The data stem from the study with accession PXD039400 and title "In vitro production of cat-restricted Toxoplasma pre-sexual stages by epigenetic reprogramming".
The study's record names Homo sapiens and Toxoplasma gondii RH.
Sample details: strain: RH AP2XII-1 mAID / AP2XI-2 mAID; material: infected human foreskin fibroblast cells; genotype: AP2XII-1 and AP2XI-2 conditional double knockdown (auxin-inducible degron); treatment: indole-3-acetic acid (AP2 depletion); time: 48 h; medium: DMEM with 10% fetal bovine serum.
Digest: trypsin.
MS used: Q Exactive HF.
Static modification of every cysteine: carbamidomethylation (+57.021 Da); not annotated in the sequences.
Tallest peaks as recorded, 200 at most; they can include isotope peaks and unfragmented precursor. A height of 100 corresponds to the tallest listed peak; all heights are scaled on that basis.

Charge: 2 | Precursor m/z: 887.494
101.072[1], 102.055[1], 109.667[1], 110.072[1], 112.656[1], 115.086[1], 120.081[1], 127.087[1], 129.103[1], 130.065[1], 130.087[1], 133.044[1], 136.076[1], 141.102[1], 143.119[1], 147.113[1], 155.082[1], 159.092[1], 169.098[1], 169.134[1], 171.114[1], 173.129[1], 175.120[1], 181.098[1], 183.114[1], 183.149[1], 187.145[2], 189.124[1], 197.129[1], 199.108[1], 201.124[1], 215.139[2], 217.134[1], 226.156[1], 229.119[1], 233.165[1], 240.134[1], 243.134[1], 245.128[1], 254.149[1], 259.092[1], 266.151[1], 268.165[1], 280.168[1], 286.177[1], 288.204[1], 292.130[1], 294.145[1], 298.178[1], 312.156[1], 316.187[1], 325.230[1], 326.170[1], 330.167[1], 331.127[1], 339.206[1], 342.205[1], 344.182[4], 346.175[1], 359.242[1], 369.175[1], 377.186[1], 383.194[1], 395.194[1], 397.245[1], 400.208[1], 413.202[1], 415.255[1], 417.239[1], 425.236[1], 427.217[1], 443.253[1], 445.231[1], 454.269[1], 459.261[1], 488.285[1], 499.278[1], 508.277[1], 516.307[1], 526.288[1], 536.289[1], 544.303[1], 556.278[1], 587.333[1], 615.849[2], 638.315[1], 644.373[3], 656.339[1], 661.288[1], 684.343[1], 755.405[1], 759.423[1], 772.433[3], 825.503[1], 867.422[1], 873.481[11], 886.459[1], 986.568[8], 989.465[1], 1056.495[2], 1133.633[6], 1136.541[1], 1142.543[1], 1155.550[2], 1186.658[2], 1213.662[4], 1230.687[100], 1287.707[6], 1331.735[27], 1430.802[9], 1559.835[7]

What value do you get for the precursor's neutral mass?
The neutral mass is 1772.973 Da, from (m/z − 1.00728) × 2.

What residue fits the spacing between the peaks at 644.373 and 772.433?
The interval measures 128.060 and matches glutamine (Q), residue mass 128.059.

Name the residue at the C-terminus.
Arginine (R)

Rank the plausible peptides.
- TLEVTPFLTQGVEALR: 0.99

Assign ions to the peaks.
mz,ion
101.072,Q immonium
102.055,E immonium
120.081,F immonium
171.114,internal TP-CO
173.129,internal VT-CO
175.120,y1
181.098,internal TP-H2O
183.114,internal VT-H2O
187.145,a2
197.129,b2-H2O
199.108,internal TP
201.124,internal VT
215.139,b2
217.134,internal PF-CO
229.119,internal EV
243.134,internal LE
245.128,internal PF
280.168,internal VTP-H2O
288.204,y2
298.178,internal VTP
312.156,internal EVT-H2O
316.187,a3
326.170,b3-H2O
330.167,internal EVT
342.205,internal LEV
344.182,b3
346.175,internal TPF
359.242,y3
415.255,a4
425.236,b4-H2O
427.217,internal EVTP
443.253,b4
459.261,internal TPFL
488.285,y4
516.307,a5
526.288,b5-H2O
544.303,b5
615.849,y11(2+)
644.373,y6
755.405,y7-NH3
772.433,y7
873.481,y8
986.568,y9
1133.633,y10
1213.662,y11-NH3
1230.687,y11
1331.735,y12
1430.802,y13
1559.835,y14

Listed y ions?
y1, y2, y3, y4, y6, y7, y8, y9, y10, y11, y12, y13 and y14.